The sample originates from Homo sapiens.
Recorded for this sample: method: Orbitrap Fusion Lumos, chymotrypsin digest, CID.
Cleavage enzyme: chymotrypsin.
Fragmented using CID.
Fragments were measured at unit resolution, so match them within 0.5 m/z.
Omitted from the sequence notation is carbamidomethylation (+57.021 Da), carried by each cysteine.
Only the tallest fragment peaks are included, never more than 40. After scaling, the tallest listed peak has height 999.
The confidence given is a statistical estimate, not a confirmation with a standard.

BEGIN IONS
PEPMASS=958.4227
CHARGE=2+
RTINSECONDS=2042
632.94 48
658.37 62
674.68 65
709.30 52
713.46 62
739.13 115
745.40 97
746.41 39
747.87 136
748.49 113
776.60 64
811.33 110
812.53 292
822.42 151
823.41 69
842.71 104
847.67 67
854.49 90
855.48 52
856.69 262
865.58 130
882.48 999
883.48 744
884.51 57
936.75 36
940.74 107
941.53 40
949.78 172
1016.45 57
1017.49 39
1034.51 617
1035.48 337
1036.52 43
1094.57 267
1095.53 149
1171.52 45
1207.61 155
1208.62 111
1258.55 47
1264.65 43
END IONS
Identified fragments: 709.30 (y6); 822.42 (y7); 1034.51 (y9); 1171.52 (y10); 1258.55 (y11); 658.37 (b6); 745.40 (b7); 882.48 (b8); 1094.57 (b10); 1207.61 (b11); 1264.65 (b12); 747.87 (b14 2+); 856.69 (b16 2+); 1016.45 (y9-H2O); 854.49 (a8); 949.78 (p-H2O 2+); 746.41 (b7 iso1); 823.41 (y7 iso1); 1017.49 (y9-H2O iso1); 1035.48 (y9 iso1); 1095.53 (b10 iso1); 1208.62 (b11 iso1)
Proposed peptides:
- RGSQTQSHPDLGTEGCW: 99%
Calculated monoisotopic mass: 1914.8279 Da; From protein: N-acetylmuramoyl-L-alanine amidase (PGLYRP2, Q96PD5); Order not fixed by the main ion series: R1-Q6, P9-D10, T13-E14, G15-C16